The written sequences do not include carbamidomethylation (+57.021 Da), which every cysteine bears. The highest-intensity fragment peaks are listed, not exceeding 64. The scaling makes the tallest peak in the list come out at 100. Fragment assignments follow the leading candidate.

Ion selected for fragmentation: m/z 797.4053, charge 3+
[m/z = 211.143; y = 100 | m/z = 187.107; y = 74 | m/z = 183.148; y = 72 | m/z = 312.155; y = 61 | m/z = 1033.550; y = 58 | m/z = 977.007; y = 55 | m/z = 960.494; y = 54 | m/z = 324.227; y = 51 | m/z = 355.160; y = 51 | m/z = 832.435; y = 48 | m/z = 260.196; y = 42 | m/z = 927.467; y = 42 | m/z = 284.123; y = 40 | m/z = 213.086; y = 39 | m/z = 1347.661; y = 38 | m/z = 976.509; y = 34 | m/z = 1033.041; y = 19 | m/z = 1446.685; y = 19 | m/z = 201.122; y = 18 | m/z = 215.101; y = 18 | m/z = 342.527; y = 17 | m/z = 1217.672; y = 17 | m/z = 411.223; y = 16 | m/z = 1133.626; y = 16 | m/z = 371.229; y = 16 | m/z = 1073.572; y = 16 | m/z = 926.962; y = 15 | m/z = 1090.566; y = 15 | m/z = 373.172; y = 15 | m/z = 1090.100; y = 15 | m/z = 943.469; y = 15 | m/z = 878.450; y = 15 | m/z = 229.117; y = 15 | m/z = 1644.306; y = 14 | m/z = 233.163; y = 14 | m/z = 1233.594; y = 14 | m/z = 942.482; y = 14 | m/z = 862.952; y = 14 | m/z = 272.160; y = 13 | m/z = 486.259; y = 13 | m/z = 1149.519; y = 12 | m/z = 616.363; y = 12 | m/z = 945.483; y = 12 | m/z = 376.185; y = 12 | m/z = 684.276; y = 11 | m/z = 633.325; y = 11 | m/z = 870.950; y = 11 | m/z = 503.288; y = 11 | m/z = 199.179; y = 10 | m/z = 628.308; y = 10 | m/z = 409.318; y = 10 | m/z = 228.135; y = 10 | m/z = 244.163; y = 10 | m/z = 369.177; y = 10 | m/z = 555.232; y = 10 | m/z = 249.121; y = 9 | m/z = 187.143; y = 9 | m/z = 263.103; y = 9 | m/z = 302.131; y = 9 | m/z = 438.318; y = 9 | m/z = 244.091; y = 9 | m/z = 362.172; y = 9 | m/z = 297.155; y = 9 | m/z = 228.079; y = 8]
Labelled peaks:
m/z 260.196: y2
m/z 616.363: y5
m/z 832.435: y7
m/z 960.494: y8
m/z 1073.572: y9
m/z 1233.594: y10
m/z 1347.661: y11
m/z 215.101: b2
m/z 302.131: b3
m/z 373.172: b4
m/z 486.259: b5
m/z 633.325: b6
m/z 371.229: y3-H2O
m/z 942.482: y8-H2O
m/z 943.469: y8-NH3
m/z 284.123: b3-H2O
m/z 355.160: b4-H2O
m/z 187.107: a2
m/z 272.160: internal SAL
m/z 312.155: internal PDV
m/z 411.223: internal PDVV
Call: DVSALFPDVVNCIQTDNLELK
Certainty: confident
Other possibilities: none
Theoretical neutral mass: 2389.1835 Da
Intensity explained: 40%
Bond coverage: 12 of 20
Protein's organism: Mytilus edulis
Precursor neutral mass: 2389.194 Da

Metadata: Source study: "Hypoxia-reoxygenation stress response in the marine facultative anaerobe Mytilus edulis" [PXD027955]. The sample was sourced from Mytilus edulis. Recorded for this sample: material: digestive gland mitochondria; extract: phosphoprotein enrichment; treatment: hypoxia-reoxygenation (10 min anoxia, 15 min reoxygenation). Enzymatic digestion was performed using trypsin. Acquisition was done on Q Exactive.